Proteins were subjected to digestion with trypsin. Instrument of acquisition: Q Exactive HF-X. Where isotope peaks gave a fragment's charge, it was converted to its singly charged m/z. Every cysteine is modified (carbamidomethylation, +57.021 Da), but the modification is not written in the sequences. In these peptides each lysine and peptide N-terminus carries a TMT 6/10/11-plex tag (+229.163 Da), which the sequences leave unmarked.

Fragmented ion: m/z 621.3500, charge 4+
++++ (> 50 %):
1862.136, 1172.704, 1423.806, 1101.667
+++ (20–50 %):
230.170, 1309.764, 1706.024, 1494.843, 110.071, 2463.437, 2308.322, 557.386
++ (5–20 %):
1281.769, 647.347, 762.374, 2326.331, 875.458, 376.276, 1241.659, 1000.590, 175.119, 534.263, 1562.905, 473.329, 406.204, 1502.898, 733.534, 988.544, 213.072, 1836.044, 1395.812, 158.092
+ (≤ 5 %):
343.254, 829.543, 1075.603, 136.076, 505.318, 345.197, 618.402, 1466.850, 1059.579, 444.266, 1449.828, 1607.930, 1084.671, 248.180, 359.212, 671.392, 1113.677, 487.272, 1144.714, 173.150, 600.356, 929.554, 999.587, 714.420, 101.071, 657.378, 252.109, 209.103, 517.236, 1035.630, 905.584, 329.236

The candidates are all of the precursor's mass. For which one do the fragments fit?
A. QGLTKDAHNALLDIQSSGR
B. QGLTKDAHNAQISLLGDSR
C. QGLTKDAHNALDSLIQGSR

QGLTKDAHNALLDIQSSGR, labeled A. For the b and y ions, the match counts are 15 for A, 8 for B and 10 for C.

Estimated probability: 0.99
Annotation:
- imm(Q), 101.071
- imm(H), 110.071
- y1-NH3, 158.092
- y1, 175.119
- AH internal, 209.103
- cleaved tag, 230.170
- HN internal, 252.109
- y4, 406.204
- y5-NH3, 517.236
- y5, 534.263
- y6, 647.347
- y7, 762.374
- y8, 875.458
- y9, 988.544
- y10, 1059.579
- b6, 1101.667
- a7, 1144.714
- b7, 1172.704
- a8, 1281.769
- b8, 1309.764
- a9, 1395.812
- b9, 1423.806
- a10, 1466.850
- b10, 1494.843
- b11, 1607.930
- b13, 1836.044